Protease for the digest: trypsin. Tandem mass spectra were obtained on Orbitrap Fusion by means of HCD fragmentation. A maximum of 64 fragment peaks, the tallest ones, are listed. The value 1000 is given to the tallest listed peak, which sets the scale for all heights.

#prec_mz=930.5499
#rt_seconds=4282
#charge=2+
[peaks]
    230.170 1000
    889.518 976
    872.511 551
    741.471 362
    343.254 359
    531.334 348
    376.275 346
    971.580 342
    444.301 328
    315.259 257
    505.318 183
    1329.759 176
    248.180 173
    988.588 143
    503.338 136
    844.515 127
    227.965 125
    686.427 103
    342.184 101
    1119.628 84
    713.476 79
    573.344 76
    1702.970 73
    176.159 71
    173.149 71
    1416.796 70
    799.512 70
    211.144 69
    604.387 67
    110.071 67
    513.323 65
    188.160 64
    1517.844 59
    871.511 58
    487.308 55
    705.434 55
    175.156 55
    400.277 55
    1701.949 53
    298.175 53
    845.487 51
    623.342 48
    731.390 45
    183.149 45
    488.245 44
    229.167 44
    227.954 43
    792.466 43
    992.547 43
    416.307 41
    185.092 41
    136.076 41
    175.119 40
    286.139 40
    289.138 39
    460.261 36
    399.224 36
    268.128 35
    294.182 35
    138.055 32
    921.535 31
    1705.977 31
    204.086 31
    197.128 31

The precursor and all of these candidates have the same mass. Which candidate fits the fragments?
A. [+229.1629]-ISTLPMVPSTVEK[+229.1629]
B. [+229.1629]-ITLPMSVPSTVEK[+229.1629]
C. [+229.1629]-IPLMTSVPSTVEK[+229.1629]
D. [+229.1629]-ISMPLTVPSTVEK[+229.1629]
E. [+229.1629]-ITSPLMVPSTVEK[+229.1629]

Candidate E.

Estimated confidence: very strong, 99%
Identified fragments: PL-CO internal = 183.149 | SP internal = 185.092 | VP internal = 197.128 | PL internal = 211.144 | whole tag = 230.170 | TSP-H2O internal = 268.128 | TSP internal = 286.139 | SPL internal = 298.175 | a1 = 315.259 | PLM internal = 342.184 | b1 = 343.254 | y1 = 376.275 | TSPL internal = 399.224 | a2 = 416.307 | b2 = 444.301 | y2-H2O = 487.308 | a3 = 503.338 | y2 = 505.318 | b3-H2O = 513.323 | b3 = 531.334 | y3 = 604.387 | y4 = 705.434 | a5 = 713.476 | b5 = 741.471 | y5 = 792.466 | a6 = 844.515 | y6-H2O = 871.511 | b6 = 872.511 | y6 = 889.518 | b7 = 971.580 | y7 = 988.588 | y8 = 1119.628 | y10 = 1329.759 | y11 = 1416.796 | y12 = 1517.844